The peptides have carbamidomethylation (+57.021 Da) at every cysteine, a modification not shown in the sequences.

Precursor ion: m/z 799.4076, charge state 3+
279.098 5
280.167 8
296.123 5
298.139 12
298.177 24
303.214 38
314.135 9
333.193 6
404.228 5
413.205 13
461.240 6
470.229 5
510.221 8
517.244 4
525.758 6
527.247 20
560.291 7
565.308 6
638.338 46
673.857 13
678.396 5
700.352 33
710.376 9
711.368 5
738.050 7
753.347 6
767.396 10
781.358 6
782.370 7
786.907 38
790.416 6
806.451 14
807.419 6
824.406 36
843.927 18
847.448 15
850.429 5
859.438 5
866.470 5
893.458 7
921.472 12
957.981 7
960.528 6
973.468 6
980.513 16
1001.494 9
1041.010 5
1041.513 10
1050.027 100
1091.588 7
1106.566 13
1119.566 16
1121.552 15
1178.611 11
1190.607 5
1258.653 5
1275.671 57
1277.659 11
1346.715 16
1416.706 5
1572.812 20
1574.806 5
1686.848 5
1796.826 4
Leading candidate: unassigned

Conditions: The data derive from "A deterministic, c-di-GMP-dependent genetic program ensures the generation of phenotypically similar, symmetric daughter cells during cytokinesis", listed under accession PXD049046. Species of origin: Myxococcus xanthus. Recorded for this sample: material: cells; treatment: biotin 100 µM and cephalexin 35 µg/ml; time: 4 h; medium: 1% CTT liquid medium; extract: streptavidin enrichment of biotinylated proteins, on-bead tryptic digest. Proteolysis was carried out with trypsin. Setup: Orbitrap Exploris 480, HCD.